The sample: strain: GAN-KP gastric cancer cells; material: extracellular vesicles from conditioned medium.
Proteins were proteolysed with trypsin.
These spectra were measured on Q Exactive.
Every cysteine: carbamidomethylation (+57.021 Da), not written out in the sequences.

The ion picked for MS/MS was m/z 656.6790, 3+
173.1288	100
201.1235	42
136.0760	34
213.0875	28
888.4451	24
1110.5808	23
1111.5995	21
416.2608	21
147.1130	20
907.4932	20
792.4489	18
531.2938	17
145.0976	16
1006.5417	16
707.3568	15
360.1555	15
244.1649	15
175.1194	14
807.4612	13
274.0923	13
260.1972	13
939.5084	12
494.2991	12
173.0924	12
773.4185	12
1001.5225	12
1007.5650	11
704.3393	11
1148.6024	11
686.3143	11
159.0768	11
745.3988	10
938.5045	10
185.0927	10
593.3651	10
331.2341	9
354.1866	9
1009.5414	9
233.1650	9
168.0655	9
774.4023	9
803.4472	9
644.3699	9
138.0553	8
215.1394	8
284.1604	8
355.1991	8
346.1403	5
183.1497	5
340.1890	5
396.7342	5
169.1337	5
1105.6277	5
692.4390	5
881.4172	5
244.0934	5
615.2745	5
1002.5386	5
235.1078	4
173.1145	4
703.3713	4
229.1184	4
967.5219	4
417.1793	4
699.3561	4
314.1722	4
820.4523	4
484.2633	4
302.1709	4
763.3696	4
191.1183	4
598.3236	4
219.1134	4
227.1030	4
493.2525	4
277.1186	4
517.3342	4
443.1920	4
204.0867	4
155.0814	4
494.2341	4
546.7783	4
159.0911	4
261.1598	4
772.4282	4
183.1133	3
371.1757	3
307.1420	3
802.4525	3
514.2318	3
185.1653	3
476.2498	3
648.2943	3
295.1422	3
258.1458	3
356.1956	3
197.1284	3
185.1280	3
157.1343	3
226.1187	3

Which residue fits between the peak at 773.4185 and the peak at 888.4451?
They sit 115.0266 apart, and that matches aspartate (D) (residue mass 115.0269).

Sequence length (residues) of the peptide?
It contains 17 residues.

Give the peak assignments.
175.1194 = y1+ +R; 173.1145 = y3++ +IG; 416.2608 = y4+ +A; 531.2938 = y5+ +D; 644.3699 = y6+ +I; 773.4185 = y7+ +E; 888.4451 = y8+ +D; 1001.5225 = y9+ +I; 1148.6024 = y10+ +F; 707.3568 = b6+; 354.1866 = b6++; 820.4523 = b7+ +L; 967.5219 = b8+ +F; 484.2633 = b8++; 598.3236 = b10++ +ID; 314.1722 = y6-NH3++; 802.4525 = b7-H2O+

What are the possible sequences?
KHAPCILFIDEIDAIGR
Estimated confidence: 90%

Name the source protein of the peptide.
Mitochondrial inner membrane m-AAA protease component AFG3L1 (Afg3l1, Q920A7), residues 390 to 406.

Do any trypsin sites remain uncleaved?
Cleavage did not occur after K1; the total is 1.

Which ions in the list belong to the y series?
y1, y3, y4, y5, y6, y7, y8, y9 and y10.